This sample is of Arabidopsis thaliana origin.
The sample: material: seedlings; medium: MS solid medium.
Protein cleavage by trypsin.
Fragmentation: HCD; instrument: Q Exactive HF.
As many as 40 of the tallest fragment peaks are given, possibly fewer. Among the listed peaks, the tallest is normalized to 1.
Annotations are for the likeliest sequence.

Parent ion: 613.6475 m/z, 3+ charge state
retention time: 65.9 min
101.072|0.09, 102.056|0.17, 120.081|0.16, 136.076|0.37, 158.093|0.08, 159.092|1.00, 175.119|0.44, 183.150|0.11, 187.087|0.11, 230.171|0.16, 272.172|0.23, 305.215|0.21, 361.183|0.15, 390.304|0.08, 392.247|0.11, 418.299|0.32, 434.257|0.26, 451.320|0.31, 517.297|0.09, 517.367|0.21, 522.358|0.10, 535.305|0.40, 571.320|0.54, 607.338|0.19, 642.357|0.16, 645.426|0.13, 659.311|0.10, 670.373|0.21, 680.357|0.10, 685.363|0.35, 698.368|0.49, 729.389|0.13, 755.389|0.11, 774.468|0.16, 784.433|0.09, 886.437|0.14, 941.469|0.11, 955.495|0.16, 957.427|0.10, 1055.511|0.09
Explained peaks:
ion	m/z
y1+ +R	175.119
y3+ +GE	361.183
y5+ +PI	571.320
y6+ +N	685.363
y7+ +V	784.433
y9+ +GN	955.495
b1+ +[TMTpro]-E	434.257
b2+ +T	535.305
b3+ +Y	698.368
b5+ +WG	941.469
b6+ +N	1055.511
y1-NH3+	158.093
b2-H2O+	517.297
b3-H2O+	680.357
a3+	670.373
Imm-E	102.056
Imm-Y	136.076
Imm-W	159.092
cleaved tag	305.215
Best match: [TMTpro]-ETYWGNVNPIGER - 99%
PTMs: a TMTpro tag on the N-terminus | Precursor error: -4.2 ppm | Share of listed intensity explained: 62% | Bonds covered: 10 of 12 | Order not shown by the fragments: P9-I10, G11-E12